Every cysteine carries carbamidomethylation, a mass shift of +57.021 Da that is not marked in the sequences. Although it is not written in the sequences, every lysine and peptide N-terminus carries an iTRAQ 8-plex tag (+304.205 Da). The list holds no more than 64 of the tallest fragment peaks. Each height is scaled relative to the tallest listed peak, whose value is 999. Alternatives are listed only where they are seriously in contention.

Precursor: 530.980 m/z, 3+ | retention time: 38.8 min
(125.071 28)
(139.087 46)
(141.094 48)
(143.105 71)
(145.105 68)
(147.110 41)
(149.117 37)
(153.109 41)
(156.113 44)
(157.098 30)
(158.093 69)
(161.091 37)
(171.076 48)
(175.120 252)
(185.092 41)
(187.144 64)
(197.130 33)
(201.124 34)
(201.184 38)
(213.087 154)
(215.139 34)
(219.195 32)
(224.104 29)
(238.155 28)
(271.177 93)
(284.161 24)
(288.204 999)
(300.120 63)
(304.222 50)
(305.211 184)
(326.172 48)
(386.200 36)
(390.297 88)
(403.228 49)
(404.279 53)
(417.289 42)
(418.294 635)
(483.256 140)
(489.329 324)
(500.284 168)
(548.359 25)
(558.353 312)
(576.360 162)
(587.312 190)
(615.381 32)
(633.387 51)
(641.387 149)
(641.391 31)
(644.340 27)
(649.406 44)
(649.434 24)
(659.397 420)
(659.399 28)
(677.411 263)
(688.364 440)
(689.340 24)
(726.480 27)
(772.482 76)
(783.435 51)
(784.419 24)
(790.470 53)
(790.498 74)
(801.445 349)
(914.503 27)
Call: IASTILTSPDLR (prob. 99%)
Share of listed intensity explained: 76% | Bonds covered: 11 of 11 | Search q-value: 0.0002 | Precursor neutral mass: 1589.918 Da | Order not fixed by the main ion series: none
Peak annotations:
157.098,int(SP-CO)
158.093,y(1)-NH3+
175.120,y(1)+
185.092,int(SP)
187.144,int(TI-CO)
197.130,int(TI-H2O)
213.087,int(PD)
215.139,int(TI)
271.177,y(2)-NH3+
288.204,y(2)+
300.120,int(SPD)
305.211,whole tag
326.172,int(PDL)
386.200,y(3)-NH3+
390.297,a(1)+
403.228,y(3)+
418.294,b(1)+
483.256,y(4)-NH3+
489.329,b(2)+
500.284,y(4)+
558.353,b(3)-H2O+
576.360,b(3)+
587.312,y(5)+
659.399,b(4)-H2O+
677.411,b(4)+
688.364,y(6)+
772.482,b(5)-H2O+
783.435,y(7)-H2O+
784.419,y(7)-NH3+
790.498,b(5)+
801.445,y(7)+

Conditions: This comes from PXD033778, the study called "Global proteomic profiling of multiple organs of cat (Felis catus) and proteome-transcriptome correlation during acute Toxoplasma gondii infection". The origin of the sample is Felis catus. Recorded for this sample: time: 7 days post-infection. enzyme=trypsin. Acquired on TripleTOF 5600.